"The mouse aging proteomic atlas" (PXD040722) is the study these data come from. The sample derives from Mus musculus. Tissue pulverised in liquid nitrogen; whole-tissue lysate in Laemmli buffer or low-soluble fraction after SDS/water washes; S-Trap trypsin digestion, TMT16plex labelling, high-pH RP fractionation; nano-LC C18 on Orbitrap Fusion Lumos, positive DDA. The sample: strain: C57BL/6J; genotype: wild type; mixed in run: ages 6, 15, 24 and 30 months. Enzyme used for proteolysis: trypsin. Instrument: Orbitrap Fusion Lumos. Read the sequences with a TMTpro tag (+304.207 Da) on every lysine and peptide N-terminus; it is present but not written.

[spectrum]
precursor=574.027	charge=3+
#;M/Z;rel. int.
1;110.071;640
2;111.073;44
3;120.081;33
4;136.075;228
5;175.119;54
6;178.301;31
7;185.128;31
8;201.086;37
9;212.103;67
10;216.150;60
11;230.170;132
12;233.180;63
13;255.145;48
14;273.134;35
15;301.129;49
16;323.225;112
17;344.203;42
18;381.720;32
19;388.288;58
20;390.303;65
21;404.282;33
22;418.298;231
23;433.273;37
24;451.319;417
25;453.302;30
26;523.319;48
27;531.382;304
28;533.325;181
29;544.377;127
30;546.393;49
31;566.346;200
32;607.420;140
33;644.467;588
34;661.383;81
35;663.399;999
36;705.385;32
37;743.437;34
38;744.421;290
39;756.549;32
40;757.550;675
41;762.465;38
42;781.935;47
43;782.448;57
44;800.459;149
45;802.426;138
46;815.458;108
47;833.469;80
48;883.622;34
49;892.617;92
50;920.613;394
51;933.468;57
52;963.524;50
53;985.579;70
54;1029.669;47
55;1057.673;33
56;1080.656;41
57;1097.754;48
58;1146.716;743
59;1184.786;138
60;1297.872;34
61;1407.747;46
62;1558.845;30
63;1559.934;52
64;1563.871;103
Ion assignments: 451.319 y1 +K | 566.346 y2 +D | 663.399 y3 +P | 800.459 y4 +H | 963.524 y5 +Y | 418.298 b1 +L | 531.382 b2 +I | 644.467 b3 +L | 757.550 b4 +L | 920.613 b5 +Y | 1057.673 b6 +H | 782.448 y4-H2O | 390.303 a1 | 892.617 a5 | 273.134 YH-CO internal | 301.129 YH internal | 110.071 imm H | 136.075 imm Y | 111.073 imm H 13C
Rank 1: LILLYHPDK [0.99]
Mods: only the fixed ones; Theoretical neutral mass: 1719.0580 Da; Bonds covered: 8 of 8; From protein: DnaJ homolog subfamily C member 24 (Dnajc24, Q91ZF0); Position in protein: 33-41; Taxon: Mus musculus; Observed mass: 1719.059 Da; Order not fixed by the main ion series: none